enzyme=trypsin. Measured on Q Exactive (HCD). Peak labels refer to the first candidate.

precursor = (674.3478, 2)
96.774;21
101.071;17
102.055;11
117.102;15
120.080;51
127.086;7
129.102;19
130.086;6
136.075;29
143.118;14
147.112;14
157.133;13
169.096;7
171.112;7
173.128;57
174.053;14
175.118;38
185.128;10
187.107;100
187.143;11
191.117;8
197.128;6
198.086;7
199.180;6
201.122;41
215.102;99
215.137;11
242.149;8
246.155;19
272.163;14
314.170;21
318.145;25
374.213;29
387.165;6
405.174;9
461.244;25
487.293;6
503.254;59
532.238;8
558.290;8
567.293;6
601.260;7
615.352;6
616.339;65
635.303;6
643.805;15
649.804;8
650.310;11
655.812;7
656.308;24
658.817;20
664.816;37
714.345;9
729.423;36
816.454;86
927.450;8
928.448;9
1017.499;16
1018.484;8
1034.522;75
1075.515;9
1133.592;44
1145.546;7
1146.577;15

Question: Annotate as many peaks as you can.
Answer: 175.118 = y1 +R, 246.155 = y2 +A, 374.213 = y3 +Q, 503.254 = y4 +E, 616.339 = y5 +L, 729.423 = y6 +L, 816.454 = y7 +S, 1034.522 = y8 +W[+31.9898], 1133.592 = y9 +V, 567.293 = y9^2, 215.102 = b2 +DV, 314.170 = b3 +V, 532.238 = b4 +W[+31.9898], 1017.499 = y8-NH3, 558.290 = y9-H2O^2, 601.260 = b5-H2O, 714.345 = b6-H2O, 187.107 = a2, 173.128 = int. SL-CO, 201.122 = int. SL, 318.145 = int. VW[+31.9898], 387.165 = int. VW[+31.9898]S-H2O, 405.174 = int. VW[+31.9898]S, 101.071 = imm(Q), 102.055 = imm(E)

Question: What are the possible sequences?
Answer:
1) DVVW[+31.9898]SLLEQAR - good

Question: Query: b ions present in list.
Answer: b2, b3 and b4.

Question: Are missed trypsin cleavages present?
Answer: None were missed.

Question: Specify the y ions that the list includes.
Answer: y1, y2, y3, y4, y5, y6, y7, y8 and y9.